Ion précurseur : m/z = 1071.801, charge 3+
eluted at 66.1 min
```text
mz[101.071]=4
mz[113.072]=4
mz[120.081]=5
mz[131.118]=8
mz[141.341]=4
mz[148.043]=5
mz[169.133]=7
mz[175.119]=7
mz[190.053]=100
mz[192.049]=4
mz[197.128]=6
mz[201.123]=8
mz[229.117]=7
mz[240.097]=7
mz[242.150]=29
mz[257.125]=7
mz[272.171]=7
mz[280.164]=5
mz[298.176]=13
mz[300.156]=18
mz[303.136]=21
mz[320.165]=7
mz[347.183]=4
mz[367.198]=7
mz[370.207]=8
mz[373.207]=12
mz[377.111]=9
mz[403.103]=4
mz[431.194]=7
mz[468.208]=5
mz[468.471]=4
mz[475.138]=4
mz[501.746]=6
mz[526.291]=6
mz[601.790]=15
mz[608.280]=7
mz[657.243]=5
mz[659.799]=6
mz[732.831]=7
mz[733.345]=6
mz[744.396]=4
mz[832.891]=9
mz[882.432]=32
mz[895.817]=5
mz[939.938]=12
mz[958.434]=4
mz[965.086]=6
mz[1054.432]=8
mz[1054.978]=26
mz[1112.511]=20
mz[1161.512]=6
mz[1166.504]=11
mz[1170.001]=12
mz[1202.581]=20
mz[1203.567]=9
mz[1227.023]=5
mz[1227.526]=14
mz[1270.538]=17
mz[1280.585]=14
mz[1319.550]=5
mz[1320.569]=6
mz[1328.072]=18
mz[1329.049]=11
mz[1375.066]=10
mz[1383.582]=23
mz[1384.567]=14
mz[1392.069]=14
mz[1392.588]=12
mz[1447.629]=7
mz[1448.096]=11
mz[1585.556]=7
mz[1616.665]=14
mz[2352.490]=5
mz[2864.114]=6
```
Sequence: [Acetyl]-M[Oxidation]LQQDSNDDTEDVSLFDAEEETTNRPR - 99%
Intensity explained: 59% | Bonds covered: 17 of 26 | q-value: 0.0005 | Measured neutral mass: 3212.381 Da | Order not fixed by the main ion series: T10-E11, S14-L15, F16-D17, A18-E19, E20-R25
Explained peaks:
101.07: imm(Q)
120.08: imm(F)
175.12: y1
190.05: b1
201.12: int SL
242.15: int LQ
257.13: int QQ
272.17: y2
303.14: b2
367.20: b3-CH4SO
370.21: int LQQ
431.19: b3
501.75: y8²⁺
601.79: y10²⁺
657.24: b5-NH3
732.83: y12²⁺
832.89: y14²⁺
882.43: y15²⁺
939.94: y16²⁺
1054.98: y18²⁺
1112.51: y19²⁺
1161.51: y20-NH3²⁺
1170.00: y20²⁺
1202.58: y10
1227.02: y21²⁺
1227.53: y21²⁺ isotope
1270.54: y22²⁺
1319.55: y23-NH3²⁺
1328.07: y23²⁺
1383.58: y24-NH3²⁺
1447.63: y12-NH3

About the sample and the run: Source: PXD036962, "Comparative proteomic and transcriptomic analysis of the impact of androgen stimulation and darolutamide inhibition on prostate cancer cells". Taxon: Homo sapiens. The protease here was trypsin. Precursors were fragmented using HCD; instrument: Q Exactive Plus.